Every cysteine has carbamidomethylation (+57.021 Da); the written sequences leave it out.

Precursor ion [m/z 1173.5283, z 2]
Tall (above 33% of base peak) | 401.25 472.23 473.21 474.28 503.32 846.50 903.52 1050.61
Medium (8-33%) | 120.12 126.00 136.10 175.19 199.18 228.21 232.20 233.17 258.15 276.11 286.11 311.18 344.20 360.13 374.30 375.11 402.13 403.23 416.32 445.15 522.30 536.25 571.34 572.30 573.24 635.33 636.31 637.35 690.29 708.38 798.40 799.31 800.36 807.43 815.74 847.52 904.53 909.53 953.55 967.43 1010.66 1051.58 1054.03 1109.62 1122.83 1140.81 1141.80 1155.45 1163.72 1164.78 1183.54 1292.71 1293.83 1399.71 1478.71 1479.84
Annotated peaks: {"175.19": "y1 +R", "232.20": "y2 +G", "416.32": "y4 +AI", "503.32": "y5 +S", "846.50": "y8 +PFV", "903.52": "y9 +G", "1050.61": "y10 +F", "1163.72": "y11 +I", "1292.71": "y12 +E", "1478.71": "y14 +GE", "199.18": "b2 +TP", "522.30": "b4 +YC", "637.35": "b5 +D", "708.38": "b6 +A", "1183.54": "b10", "344.20": "b3-H2O", "690.29": "b6-H2O", "1155.45": "a10", "1164.78": "precursor-H2O^2", "120.12": "imm. F", "136.10": "imm. Y", "847.52": "y8 iso1", "904.53": "y9 iso1", "1051.58": "y10 iso1", "1293.83": "y12 iso1", "1479.84": "y14 iso1"}
Proposed sequence: TPYCDACGEEIFGPFVSAIGR (prob. 99%)
Formula: C103H152N26O33S2
Calculated monoisotopic mass: 2345.0457 Da
Mass error: -1.5 ppm
Explained intensity: 43%
Backbone bonds with an ion: 14 of 20
Neutral mass: 2345.042 Da
Order not shown by the fragments: T1-P2, Y3-C4, G8-E9, P14-V16, A18-I19

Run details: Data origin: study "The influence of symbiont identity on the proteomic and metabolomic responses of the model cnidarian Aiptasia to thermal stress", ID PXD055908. The sample is from Exaiptasia diaphana. Experimental condition: material: host tissue fraction (symbionts removed). The digestion used trypsin. The mass spectrometer used was Orbitrap Fusion Lumos, with HCD as the fragmentation method. Expect fragment mass errors of up to 0.5 m/z.